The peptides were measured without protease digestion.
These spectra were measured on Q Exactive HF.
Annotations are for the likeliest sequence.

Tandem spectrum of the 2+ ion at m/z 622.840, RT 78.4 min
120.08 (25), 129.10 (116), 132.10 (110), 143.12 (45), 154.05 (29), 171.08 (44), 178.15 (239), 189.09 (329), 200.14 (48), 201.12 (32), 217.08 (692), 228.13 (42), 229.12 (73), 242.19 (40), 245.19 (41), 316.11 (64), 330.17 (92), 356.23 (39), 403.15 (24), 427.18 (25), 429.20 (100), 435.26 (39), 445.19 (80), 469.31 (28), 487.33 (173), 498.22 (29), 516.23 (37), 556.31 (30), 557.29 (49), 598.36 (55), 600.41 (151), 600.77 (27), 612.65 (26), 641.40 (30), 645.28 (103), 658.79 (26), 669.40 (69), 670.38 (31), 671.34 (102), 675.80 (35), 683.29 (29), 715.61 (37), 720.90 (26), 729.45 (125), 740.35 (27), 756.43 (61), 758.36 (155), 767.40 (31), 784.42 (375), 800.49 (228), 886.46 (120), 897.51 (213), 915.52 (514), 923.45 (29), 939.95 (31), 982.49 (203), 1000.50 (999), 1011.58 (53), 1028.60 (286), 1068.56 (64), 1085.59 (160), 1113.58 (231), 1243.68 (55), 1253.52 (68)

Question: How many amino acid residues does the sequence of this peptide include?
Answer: Length: 11 residues.

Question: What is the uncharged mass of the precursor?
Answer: Mass (neutral) 1243.665 Da, computed as (m/z − 1.00728) × 2.

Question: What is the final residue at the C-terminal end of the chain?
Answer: Leucine or isoleucine, L/I.

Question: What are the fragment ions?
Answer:
132.10  y(1)
189.09  a(2)
200.14  internal NI-CO
201.12  internal ID-CO
217.08  b(2)
228.13  internal NI
229.12  internal ID
242.19  internal LK
245.19  y(2)
316.11  internal DAE
330.17  b(3)
356.23  internal LKN
427.18  b(4)-H2O
429.20  internal EIDA
445.19  b(4)
469.31  y(4)-H2O
487.33  y(4)
498.22  b(5)-H2O
516.23  b(5)
557.29  b(10)++
600.41  y(5)
645.28  b(6)
729.45  y(6)
740.35  b(7)-H2O
758.36  b(7)
800.49  y(7)
886.46  b(8)
897.51  y(8)-H2O
915.52  y(8)
982.49  b(9)-H2O
1000.50  b(9)
1011.58  y(9)-NH3
1028.60  y(9)
1085.59  a(10)
1113.58  b(10)

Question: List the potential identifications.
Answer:
- SEIDAELKNIL | 99%